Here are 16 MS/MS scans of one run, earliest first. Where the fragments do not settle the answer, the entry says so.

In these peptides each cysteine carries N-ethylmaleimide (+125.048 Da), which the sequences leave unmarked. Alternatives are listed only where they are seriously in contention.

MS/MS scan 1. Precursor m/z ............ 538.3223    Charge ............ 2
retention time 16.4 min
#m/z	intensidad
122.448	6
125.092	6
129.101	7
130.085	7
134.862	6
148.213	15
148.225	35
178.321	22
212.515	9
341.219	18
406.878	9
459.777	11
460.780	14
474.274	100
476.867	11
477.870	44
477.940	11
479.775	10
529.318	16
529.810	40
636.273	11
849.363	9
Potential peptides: no reliable match

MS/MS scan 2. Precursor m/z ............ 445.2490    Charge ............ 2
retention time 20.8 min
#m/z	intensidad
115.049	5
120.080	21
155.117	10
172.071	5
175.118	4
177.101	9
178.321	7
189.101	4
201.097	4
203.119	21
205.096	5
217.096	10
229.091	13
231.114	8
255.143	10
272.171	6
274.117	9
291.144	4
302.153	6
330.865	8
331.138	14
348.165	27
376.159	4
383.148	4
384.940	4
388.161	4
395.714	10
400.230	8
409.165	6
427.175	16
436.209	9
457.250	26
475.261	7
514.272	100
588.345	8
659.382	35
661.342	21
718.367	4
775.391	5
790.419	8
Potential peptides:
1. VMALGDRK: 65%
Peaks accounted for: [(659.382, "y6"), (457.250, "y4-H2O"), (203.119, "a2"), (395.714, "y7^2"), (400.230, "y3-H2O"), (231.114, "b2"), (588.345, "y5"), (790.419, "y7"), (475.261, "y4"), (302.153, "b3")]

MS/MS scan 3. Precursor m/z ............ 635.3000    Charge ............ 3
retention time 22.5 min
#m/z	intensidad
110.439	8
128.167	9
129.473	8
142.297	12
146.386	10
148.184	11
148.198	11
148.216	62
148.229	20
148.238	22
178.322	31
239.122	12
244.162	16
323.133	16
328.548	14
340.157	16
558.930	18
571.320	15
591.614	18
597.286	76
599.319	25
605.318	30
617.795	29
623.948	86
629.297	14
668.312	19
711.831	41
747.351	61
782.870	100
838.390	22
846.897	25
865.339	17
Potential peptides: unidentified

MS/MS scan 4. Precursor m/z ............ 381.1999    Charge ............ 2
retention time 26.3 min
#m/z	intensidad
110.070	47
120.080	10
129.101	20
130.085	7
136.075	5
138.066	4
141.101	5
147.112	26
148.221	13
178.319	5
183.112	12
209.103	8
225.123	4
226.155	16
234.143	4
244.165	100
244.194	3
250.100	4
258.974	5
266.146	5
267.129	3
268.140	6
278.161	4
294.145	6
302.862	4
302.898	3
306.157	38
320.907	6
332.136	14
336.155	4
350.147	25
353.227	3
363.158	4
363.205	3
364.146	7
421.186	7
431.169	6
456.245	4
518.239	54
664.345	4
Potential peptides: no confident match

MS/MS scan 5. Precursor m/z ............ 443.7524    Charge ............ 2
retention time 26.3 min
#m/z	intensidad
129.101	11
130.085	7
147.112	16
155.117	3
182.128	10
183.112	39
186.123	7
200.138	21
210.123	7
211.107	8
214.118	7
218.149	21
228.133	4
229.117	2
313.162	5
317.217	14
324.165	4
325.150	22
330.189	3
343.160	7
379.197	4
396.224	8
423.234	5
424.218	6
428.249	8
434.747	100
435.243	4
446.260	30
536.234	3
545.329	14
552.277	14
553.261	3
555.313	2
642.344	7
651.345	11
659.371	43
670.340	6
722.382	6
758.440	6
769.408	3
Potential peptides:
1. QVNVEVAK: 90%
Share of listed intensity explained: 83%; Residues the ladder does not order: none
Peaks accounted for: [(434.747, "precursor-H2O^2"), (659.371, "y6"), (446.260, "y4"), (325.150, "b3-NH3"), (200.138, "a2"), (218.149, "y2"), (147.112, "y1"), (545.329, "y5"), (317.217, "y3"), (552.277, "b5-H2O"), (651.345, "b6-H2O"), (129.101, "y1-H2O"), (211.107, "b2-NH3"), (428.249, "y4-H2O"), (130.085, "y1-NH3"), (210.123, "b2-H2O"), (214.118, "internal VN"), (642.344, "y6-NH3"), (186.123, "internal VN-CO"), (343.160, "internal NVE"), (424.218, "b4-NH3"), (722.382, "b7-H2O"), (758.440, "y7"), (423.234, "b4-H2O"), (324.165, "b3-H2O"), (435.243, "precursor-NH3^2"), (228.133, "b2"), (553.261, "b5-NH3"), (330.189, "y6^2"), (229.117, "internal VE")]

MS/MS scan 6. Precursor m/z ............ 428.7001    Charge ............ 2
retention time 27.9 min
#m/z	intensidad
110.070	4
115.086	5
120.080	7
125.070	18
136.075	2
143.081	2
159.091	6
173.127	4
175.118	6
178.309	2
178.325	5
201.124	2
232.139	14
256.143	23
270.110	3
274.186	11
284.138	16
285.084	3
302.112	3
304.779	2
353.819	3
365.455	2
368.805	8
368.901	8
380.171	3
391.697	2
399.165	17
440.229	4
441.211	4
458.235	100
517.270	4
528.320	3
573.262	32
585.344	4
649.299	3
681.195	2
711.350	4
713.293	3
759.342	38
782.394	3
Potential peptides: unidentified

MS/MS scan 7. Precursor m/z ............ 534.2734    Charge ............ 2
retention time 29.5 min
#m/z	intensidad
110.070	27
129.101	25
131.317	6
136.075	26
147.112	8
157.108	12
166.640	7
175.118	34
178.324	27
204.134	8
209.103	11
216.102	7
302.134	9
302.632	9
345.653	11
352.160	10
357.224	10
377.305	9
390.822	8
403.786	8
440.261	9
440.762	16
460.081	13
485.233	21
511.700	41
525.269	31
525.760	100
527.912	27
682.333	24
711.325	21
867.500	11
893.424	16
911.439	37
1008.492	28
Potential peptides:
1. RSLPCPNR: 60%
Peaks accounted for: [(525.760, "precursor-NH3^2"), (911.439, "y7"), (175.118, "y1"), (525.269, "precursor-H2O^2"), (682.333, "b5"), (711.325, "y5"), (893.424, "b7"), (157.108, "y1-H2O"), (357.224, "b3")]

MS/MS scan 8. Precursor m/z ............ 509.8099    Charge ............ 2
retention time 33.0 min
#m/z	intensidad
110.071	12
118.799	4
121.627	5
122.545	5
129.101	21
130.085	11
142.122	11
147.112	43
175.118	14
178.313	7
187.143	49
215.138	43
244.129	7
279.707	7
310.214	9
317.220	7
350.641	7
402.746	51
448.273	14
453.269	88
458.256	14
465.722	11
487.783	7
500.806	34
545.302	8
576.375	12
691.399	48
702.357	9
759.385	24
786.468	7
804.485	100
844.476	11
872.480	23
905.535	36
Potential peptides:
1. LTIDKSTLK: 95%
Share of listed intensity explained: 75%; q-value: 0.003; Residues the ladder does not order: S6-L8
Peaks accounted for: [(804.485, "y7"), (453.269, "y8^2"), (402.746, "y7^2"), (187.143, "a2"), (691.399, "y6"), (147.112, "y1"), (215.138, "b2"), (905.535, "y8"), (500.806, "precursor-H2O^2"), (129.101, "y1-H2O"), (448.273, "y4"), (576.375, "y5"), (130.085, "y1-NH3"), (310.214, "b3-H2O"), (786.468, "y7-H2O"), (244.129, "internal DK")]

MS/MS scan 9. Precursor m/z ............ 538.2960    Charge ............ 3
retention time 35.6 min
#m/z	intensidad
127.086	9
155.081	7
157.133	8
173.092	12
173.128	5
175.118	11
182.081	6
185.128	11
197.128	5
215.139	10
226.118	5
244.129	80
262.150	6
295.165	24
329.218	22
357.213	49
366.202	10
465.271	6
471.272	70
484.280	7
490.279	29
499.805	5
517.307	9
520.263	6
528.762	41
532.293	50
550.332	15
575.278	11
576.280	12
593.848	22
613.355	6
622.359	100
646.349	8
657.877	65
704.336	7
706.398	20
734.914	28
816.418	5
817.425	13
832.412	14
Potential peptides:
1. GSGPAGSTLTTRPAAIR: 99%
Share of listed intensity explained: 51%; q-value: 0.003; Residues the ladder does not order: G1-S2, L9-I16
Peaks accounted for: [(622.359, "y12^2"), (471.272, "y14^3"), (657.877, "y13^2"), (532.293, "precursor-H2O^3"), (490.279, "y15^3"), (734.914, "y15^2"), (593.848, "y11^2"), (706.398, "y14^2"), (550.332, "y10^2"), (175.118, "y1"), (613.355, "y12-H2O^2"), (226.118, "internal GPA"), (499.805, "y9^2")]

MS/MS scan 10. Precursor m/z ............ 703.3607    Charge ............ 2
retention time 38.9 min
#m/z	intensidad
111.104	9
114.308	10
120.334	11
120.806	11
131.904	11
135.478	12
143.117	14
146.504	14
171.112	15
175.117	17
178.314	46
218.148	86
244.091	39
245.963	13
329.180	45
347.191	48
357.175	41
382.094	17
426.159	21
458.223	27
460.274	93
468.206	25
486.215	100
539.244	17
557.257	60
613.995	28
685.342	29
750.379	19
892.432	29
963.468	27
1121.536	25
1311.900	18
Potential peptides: unknown

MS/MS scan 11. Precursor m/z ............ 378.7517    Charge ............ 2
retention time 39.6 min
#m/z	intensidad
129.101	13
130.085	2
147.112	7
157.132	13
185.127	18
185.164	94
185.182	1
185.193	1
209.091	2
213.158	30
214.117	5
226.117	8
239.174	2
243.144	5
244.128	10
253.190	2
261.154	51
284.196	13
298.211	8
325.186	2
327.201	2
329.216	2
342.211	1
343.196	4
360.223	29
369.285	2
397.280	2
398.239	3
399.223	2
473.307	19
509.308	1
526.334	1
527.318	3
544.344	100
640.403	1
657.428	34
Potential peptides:
1. VLALVNK: 95%
Share of listed intensity explained: 95%; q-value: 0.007; Residues the ladder does not order: none
Peaks accounted for: [(544.344, "y5"), (185.164, "a2"), (261.154, "y2"), (657.428, "y6"), (213.158, "b2"), (360.223, "y3"), (473.307, "y4"), (185.127, "internal LA"), (157.132, "internal LA-CO"), (129.101, "y1-H2O"), (284.196, "b3"), (244.128, "y2-NH3"), (298.211, "internal LAL"), (147.112, "y1"), (243.144, "y2-H2O"), (214.117, "internal VN"), (343.196, "y3-NH3"), (398.239, "internal ALVN"), (527.318, "y5-NH3"), (369.285, "a4"), (397.280, "b4"), (327.201, "internal LVN"), (130.085, "y1-NH3"), (329.216, "y6^2"), (640.403, "y6-NH3"), (342.211, "y3-H2O")]

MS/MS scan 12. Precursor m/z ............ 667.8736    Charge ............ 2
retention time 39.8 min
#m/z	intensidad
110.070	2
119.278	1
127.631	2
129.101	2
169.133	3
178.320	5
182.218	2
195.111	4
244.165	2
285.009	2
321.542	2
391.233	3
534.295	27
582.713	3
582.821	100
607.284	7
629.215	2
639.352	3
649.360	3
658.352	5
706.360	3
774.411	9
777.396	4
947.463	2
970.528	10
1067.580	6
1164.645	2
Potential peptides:
1. AVPPPVPGTATATR: 90%
Share of listed intensity explained: 74%; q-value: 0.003; Residues the ladder does not order: A1-V2, P5-V6, P7-R14
Peaks accounted for: [(582.821, "y12^2"), (534.295, "y11^2"), (970.528, "y10"), (774.411, "y8"), (1067.580, "y11"), (195.111, "internal PP"), (391.233, "internal VPPP"), (1164.645, "y12")]

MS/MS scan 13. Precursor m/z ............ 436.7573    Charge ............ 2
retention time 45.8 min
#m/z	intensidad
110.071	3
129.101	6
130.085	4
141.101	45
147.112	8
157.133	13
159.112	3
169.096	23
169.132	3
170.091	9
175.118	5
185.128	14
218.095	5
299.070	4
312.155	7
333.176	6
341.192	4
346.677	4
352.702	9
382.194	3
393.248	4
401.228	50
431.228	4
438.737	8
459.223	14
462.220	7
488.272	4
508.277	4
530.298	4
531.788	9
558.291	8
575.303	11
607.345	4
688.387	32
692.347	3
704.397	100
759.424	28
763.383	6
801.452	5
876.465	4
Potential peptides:
1. IALLEGEK: 95%
Share of listed intensity explained: 26%; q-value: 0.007; Residues the ladder does not order: G6-E7
Peaks accounted for: [(688.387, "y6"), (759.424, "y7"), (185.128, "b2"), (157.133, "a2"), (575.303, "y5"), (147.112, "y1"), (462.220, "y4"), (129.101, "y1-H2O"), (333.176, "y3"), (130.085, "y1-NH3")]
Probably mixed in: APPVDFVK, 2+, precursor 436.75. Ions: b2 169.096, y3 393.248, y4 508.277, y5 607.345, y6 704.397, y7 801.452

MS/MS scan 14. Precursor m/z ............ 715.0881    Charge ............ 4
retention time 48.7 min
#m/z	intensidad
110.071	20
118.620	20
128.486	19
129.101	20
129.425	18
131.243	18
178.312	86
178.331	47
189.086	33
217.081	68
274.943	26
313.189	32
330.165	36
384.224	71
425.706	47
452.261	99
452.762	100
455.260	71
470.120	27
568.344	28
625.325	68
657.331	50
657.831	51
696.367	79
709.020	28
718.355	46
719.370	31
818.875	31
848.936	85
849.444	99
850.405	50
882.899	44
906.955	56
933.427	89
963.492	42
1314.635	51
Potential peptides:
1. GRYSSDLAAATGASDADHDSLLGGVHGEK: 60%
Peaks accounted for: [(933.427, "y19^2"), (455.260, "y9^2"), (850.405, "b8"), (425.706, "b8^2"), (882.899, "y18^2"), (818.875, "y16^2"), (129.101, "y1-H2O"), (110.071, "Imm-H")]

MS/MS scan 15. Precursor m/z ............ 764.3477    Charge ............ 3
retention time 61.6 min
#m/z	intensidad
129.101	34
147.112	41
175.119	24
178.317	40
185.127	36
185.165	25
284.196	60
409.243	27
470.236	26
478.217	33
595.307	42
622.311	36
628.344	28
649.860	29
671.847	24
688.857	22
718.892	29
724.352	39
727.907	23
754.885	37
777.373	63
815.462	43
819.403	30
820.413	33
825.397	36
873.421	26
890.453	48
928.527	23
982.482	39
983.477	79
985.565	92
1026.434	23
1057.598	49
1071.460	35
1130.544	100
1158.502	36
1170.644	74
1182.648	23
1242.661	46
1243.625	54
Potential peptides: no peptide assigned

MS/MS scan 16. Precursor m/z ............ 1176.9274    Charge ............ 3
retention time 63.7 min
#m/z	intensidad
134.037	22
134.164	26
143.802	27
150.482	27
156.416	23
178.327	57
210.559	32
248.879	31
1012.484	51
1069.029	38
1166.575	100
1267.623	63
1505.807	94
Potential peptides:
1. INYSRPYQLSVAIPSGQNSSVTPSPQPSPVDSR: 60%
Peaks accounted for: [(1166.575, "y11"), (1505.807, "b13"), (1267.623, "y12"), (1012.484, "y20^2"), (1069.029, "y21^2")]

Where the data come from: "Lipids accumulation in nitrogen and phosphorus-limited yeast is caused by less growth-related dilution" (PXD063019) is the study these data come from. The study covers Yarrowia lipolytica and Rhodotorula toruloides. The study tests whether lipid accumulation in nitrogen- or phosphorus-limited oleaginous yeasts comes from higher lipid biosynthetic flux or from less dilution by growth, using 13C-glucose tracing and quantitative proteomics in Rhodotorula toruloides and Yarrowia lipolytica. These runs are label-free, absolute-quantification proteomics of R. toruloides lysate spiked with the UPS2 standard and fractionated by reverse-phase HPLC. Experimental condition: strain: IFO0880; material: cells; method: label-free data-dependent acquisition, Orbitrap Fusion Lumos. Protease used: trypsin. Ions fragmented via HCD.